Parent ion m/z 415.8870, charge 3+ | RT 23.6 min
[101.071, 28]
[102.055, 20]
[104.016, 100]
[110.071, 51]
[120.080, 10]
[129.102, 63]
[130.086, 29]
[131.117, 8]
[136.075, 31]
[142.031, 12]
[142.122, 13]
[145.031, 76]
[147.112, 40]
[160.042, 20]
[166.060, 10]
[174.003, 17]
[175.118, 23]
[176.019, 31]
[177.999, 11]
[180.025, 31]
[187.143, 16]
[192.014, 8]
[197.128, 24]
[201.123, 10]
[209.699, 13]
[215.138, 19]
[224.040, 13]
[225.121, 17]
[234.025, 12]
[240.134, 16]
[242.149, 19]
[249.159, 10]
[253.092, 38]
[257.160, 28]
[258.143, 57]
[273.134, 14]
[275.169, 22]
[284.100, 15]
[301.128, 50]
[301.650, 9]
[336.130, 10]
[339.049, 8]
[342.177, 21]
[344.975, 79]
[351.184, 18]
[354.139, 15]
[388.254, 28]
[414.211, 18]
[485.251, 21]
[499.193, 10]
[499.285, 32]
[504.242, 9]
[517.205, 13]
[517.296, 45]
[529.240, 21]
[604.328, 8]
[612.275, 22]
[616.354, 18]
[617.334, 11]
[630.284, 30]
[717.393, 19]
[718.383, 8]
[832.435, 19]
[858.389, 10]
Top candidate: LYHDTVELQK
Est. probability: 99%
Mods: none
Chemical formula: C56H88N14O18
Explained intensity: 43%
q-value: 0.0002
Observed mass: 1244.639 Da
Order not shown by the fragments: L1-Y2
Ions assigned: 101.071 (imm Q), 102.055 (imm E), 110.071 (imm H), 129.102 (y1-H2O), 130.086 (y1-NH3), 136.075 (imm Y), 147.112 (y1), 249.159 (a2), 257.160 (y2-H2O), 258.143 (y2-NH3), 275.169 (y2), 336.130 (internal HDT-H2O), 354.139 (internal HDT), 388.254 (y3), 414.211 (b3), 485.251 (y8++), 499.285 (y4-H2O), 517.205 (internal YHDT), 517.296 (y4), 529.240 (b4), 612.275 (b5-H2O), 630.284 (b5), 832.435 (y7), 858.389 (b7)

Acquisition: The sample was digested using trypsin. Instrument for these spectra: Q Exactive HF.